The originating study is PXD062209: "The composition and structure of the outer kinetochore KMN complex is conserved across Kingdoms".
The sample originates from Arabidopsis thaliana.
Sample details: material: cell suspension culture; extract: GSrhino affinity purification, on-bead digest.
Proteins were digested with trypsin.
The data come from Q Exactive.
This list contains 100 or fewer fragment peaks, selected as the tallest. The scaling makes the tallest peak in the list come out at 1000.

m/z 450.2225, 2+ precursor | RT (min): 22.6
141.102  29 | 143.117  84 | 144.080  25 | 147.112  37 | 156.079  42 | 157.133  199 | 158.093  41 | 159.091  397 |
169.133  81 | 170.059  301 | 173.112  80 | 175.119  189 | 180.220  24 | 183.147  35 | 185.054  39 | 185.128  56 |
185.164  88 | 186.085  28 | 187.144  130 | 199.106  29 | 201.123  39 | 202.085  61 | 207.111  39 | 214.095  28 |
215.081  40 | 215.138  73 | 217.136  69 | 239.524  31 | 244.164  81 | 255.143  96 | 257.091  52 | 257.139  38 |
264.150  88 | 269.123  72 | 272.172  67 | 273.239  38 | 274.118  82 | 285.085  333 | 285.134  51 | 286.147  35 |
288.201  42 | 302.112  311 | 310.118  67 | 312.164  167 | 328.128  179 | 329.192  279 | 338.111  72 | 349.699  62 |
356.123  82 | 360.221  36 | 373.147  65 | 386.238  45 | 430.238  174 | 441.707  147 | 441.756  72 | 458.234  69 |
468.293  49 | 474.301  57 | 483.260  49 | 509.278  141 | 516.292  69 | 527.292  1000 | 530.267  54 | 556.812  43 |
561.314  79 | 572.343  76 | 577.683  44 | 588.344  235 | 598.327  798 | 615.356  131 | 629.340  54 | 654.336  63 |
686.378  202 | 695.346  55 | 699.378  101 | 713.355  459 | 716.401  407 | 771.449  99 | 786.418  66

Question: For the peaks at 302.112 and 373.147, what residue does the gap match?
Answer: A residue mass of 71.037, that of alanine (A), matches the observed gap of 71.035.

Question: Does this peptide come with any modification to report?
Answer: The answer is no.

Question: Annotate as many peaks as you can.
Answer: 158.093 is y1-17, 159.091 is immonium W, 175.119 is y1, 199.106 is internal PT, 207.111 is y4-17(2+), 255.143 is y5-18(2+), 264.150 is y5(2+), 274.118 is a2, 302.112 is b2, 312.164 is y3-17, 329.192 is y3, 373.147 is b3, 430.238 is y4, 441.707 is parent-17(2+), 509.278 is y5-18, 527.292 is y5, 598.327 is y6, 695.346 is y7-18, 713.355 is y7

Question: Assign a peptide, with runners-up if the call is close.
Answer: WDAPTPGR
Probability: 98%

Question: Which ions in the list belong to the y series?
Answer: y1, y3, y4, y5, y6 and y7.

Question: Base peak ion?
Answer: Peak m/z 527.292 -> y5: the last 5 residues (PTPGR), charge 1+.